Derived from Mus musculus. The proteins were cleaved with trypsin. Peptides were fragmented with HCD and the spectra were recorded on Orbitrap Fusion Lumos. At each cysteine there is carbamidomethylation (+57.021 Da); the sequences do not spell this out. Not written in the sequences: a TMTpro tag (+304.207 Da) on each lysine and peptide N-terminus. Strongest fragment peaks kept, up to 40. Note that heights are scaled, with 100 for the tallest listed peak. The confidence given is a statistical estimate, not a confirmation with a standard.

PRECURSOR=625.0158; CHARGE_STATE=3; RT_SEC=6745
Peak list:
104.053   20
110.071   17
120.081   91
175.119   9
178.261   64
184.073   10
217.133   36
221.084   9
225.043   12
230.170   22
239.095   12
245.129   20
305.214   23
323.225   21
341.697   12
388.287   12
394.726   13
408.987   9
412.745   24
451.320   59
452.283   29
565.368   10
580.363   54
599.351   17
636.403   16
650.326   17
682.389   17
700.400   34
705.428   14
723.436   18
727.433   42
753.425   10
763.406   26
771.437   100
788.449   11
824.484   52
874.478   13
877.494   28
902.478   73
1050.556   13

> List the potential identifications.
FFTAMFPFEK [very strong, 99%]

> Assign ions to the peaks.
* 771.44 = b4
* 120.08 = F immonium
* 902.48 = b5
* 451.32 = y1
* 580.36 = y2
* 824.48 = y4
* 727.43 = y3
* 217.13 = internal FP-CO
* 700.40 = b3
* 452.28 = b1
* 412.75 = y4(2+)
* 305.21 = intact tag
* 245.13 = internal FP
* 104.05 = M immonium
* 599.35 = b2
* 682.39 = b3-H2O
* 874.48 = a5
* 753.43 = b4-H2O

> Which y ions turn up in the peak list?
y1, y2, y3 and y4.

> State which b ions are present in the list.
b1, b2, b3, b4 and b5.

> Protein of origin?
Integrin alpha-M (Itgam, P05555), residues 759 to 768; the same sequence is also encoded elsewhere (other genes: 7).

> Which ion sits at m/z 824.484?
It is y4 at m/z 824.484: the last 4 residues (PFEK), charge 1+.